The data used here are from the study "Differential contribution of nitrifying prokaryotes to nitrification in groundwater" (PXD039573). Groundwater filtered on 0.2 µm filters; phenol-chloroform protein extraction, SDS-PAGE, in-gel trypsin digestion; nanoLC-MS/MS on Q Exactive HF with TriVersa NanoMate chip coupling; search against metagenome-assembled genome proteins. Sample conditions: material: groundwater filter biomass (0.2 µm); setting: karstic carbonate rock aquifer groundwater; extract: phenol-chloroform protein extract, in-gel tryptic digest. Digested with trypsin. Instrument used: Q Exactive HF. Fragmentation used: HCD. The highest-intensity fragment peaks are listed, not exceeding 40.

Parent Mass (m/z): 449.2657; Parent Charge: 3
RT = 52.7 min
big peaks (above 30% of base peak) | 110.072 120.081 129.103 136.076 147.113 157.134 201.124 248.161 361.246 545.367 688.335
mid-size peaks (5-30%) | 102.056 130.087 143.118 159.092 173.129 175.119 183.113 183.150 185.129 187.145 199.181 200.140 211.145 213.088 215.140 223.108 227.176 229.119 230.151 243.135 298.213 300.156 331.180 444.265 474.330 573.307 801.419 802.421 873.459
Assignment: KAMLEDIAILTK (99%)
Mods: none | Error: +4.9 ppm | Share of listed intensity explained: 69% | Backbone bonds with an ion: 10 of 11 | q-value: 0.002 | Residues whose order the peaks leave open: K1-A2
Explained peaks: 147.113 y1, 248.161 y2, 361.246 y3, 474.330 y4, 545.367 y5, 200.140 b2, 331.180 b3, 444.265 b4, 573.307 b5, 688.335 b6, 801.419 b7, 129.103 y1-H2O, 130.087 y1-NH3, 230.151 y2-H2O, 183.113 b2-NH3, 157.134 internal IA-CO, 185.129 internal IA, 187.145 internal LT-CO, 199.181 internal IL-CO, 201.124 internal DI-CO, 215.140 internal LT, 227.176 internal IL, 229.119 internal DI, 243.135 internal LE, 298.213 internal IAI, 300.156 internal DIA, 102.056 immonium E